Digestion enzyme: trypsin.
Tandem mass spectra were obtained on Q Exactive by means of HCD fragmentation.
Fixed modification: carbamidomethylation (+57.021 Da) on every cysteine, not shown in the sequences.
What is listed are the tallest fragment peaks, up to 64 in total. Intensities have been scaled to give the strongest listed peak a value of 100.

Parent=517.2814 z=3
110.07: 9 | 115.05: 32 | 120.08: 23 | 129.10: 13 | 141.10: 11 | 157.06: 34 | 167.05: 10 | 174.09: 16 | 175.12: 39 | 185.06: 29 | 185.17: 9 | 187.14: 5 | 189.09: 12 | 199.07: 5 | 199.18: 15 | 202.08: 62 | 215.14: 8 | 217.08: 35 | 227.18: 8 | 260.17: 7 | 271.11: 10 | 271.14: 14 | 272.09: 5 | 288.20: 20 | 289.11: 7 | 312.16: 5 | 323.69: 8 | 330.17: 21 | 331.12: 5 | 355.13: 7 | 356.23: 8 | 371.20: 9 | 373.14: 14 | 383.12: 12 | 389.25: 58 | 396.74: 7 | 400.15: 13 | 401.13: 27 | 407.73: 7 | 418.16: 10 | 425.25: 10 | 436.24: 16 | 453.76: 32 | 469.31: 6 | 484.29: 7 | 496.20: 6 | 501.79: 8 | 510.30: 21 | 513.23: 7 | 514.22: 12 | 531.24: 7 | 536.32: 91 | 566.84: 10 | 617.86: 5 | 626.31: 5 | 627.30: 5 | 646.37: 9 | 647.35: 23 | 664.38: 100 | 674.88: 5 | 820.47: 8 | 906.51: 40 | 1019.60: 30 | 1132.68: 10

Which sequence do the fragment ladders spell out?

The precursor, m/z 517.2814 with charge state 3+, has neutral mass 1548.822 Da.

y series, reading in from the C-terminus, initial value water plus a proton (19.018):
y1 175.12: +156.10 = R
y2 288.20: +113.08 = L/I
y3 389.25: +101.05 = T
y4 536.32: +147.07 = F
y5 664.38: +128.06 = Q
y(n) 906.51: +242.13 = a gap that may be E + L/I, or K + N (this step gives no order)
y(n) 1019.60: +113.09 = L/I
y(n) 1132.68: +113.08 = L/I
The last y ion falls 417.15 short of MH+, which corresponds to residues left unassigned

We read the b series from the N-terminus, starting from a proton (1.007):
b2 202.08: +201.07 = a gap that may be N + S (this step gives no order)
b3 289.11: +87.03 = S
b4 418.16: +129.05 = E
b5 531.24: +113.08 = L/I

Putting the steps together: {201.07}SELL{242.13}QFTLR. This is not a full sequence. Each L may be isoleucine.

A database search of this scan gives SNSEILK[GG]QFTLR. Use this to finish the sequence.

201.07: SN, 201.075 by calculation
242.13: K[GG], 242.138 by calculation
The whole peptide comes to 1548.826 Da, against 1548.822 measured.

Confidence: 0.99
Peak assignments: 175.12 y1 | 288.20 y2 | 389.25 y3 | 536.32 y4 | 664.38 y5 | 906.51 y6 | 453.76 y6++ | 1019.60 y7 | 510.30 y7++ | 1132.68 y8 | 566.84 y8++ | 674.88 y10++ | 202.08 b2 | 289.11 b3 | 418.16 b4 | 531.24 b5 | 646.37 y5-H2O | 647.35 y5-NH3 | 323.69 y5-H2O++ | 501.79 y7-NH3++ | 185.06 b2-NH3 | 271.11 b3-H2O | 272.09 b3-NH3 | 400.15 b4-H2O | 401.13 b4-NH3 | 513.23 b5-H2O | 514.22 b5-NH3 | 626.31 b6-H2O | 627.30 b6-NH3 | 174.09 a2 | 187.14 internal TL-CO | 189.09 internal SE-CO | 199.07 internal SE-H2O | 199.18 internal IL-CO | 215.14 internal TL | 217.08 internal SE | 227.18 internal IL | 312.16 internal SEI-H2O | 330.17 internal SEI | 331.12 internal NSE | 356.23 internal LK[GG] | 371.20 internal K[GG]Q | 469.31 internal ILK[GG] | 484.29 internal LK[GG]Q | 120.08 F immonium